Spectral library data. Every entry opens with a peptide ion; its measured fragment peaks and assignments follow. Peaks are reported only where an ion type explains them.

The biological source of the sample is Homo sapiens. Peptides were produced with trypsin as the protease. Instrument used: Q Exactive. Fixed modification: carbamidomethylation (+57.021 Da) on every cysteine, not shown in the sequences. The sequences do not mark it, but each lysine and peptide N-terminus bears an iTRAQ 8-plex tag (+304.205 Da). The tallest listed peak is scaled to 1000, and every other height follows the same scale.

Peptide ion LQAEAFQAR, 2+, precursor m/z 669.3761
101.071 / 160 (Q immonium),
102.055 / 85 (E immonium),
112.087 / 143 (R-NH3 immonium),
158.092 / 281 (y1-NH3),
175.119 / 1000 (y1),
246.157 / 89 (y2),
272.126 / 67 (AEA internal),
347.172 / 97 (AFQ internal),
390.299 / 189 (a1),
418.294 / 794 (b1),
521.283 / 112 (y4),
546.354 / 250 (b2),
592.320 / 399 (y5),
617.391 / 87 (b3),
721.363 / 143 (y6),
746.435 / 138 (b4),
792.397 / 268 (y7),
817.466 / 146 (b5),
902.446 / 92 (y8-H2O),
903.437 / 162 (y8-NH3),
920.458 / 495 (y8)
Probability: 0.99

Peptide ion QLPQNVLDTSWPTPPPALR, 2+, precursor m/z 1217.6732
101.071 / 25 (Q immonium),
158.093 / 26 (y1-NH3),
159.092 / 27 (W immonium),
175.119 / 190 (y1),
266.150 / 20 (PPA internal),
271.176 / 21 (y2-NH3),
405.274 / 135 (a1),
433.268 / 1000 (b1),
518.359 / 138 (a2),
546.352 / 339 (b2),
553.349 / 68 (y5),
633.372 / 96 (y6-NH3),
650.399 / 236 (y6),
848.501 / 140 (y8),
1034.567 / 28 (y9),
1121.610 / 26 (y10),
1212.679 / 19 (b8),
1222.660 / 166 (y11),
1549.833 / 23 (y14),
1888.990 / 165 (y17),
2002.070 / 40 (y18)
Probability: 0.99